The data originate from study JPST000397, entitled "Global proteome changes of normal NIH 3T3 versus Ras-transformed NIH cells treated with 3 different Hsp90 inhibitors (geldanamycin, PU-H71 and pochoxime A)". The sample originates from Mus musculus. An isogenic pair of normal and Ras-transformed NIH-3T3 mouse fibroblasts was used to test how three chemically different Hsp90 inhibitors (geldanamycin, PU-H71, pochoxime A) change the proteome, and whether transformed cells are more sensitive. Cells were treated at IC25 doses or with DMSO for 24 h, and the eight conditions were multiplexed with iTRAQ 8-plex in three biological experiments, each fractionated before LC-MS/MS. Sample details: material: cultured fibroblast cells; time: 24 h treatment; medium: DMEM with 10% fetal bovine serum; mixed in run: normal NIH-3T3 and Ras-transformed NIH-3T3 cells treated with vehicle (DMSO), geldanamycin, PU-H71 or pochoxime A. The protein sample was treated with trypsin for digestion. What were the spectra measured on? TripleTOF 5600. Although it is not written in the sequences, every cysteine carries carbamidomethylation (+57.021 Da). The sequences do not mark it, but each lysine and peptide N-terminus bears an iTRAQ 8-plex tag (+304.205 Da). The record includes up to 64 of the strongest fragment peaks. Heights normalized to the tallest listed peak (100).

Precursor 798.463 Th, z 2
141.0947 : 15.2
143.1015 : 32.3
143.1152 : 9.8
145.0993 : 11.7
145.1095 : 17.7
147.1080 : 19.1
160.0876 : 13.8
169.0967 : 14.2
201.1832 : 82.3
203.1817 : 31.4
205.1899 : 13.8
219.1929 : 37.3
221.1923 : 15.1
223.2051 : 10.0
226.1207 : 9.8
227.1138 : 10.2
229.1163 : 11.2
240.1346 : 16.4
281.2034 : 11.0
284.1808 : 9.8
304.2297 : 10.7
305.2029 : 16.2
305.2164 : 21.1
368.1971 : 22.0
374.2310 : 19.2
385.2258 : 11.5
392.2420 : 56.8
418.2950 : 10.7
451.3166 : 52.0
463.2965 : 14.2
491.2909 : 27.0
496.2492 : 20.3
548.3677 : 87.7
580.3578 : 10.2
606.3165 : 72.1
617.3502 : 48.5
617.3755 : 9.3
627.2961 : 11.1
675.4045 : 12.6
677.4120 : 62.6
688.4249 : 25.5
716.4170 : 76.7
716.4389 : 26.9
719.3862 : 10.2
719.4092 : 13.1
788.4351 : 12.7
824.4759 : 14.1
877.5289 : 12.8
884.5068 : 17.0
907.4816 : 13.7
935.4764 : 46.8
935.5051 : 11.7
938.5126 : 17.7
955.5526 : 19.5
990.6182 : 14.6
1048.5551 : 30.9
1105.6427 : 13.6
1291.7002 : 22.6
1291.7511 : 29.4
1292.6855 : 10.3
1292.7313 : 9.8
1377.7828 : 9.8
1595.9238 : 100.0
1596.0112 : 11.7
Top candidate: WDLSELPK, probability 99%
Elemental formula: C60[13C]14H118N16[15N]2O20 | Calculated monoisotopic mass: 1594.9180 Da | Intensity explained: 33% | Cleavages seen: 6 of 7 | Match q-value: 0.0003 | From protein: Probable ATP-dependent RNA helicase DDX17 (Ddx17, Q501J6) | Position in protein: 43-50 | Neutral mass: 1594.911 Da
Ions assigned:
* 451.32 = y1
* 463.30 = a1
* 491.29 = b1
* 548.37 = y2
* 606.32 = b2
* 719.41 = b3
* 788.44 = b4-H2O
* 877.53 = y5
* 907.48 = a5
* 935.48 = b5
* 990.62 = y6
* 1048.56 = b6
* 1105.64 = y7
* 1595.92 = parent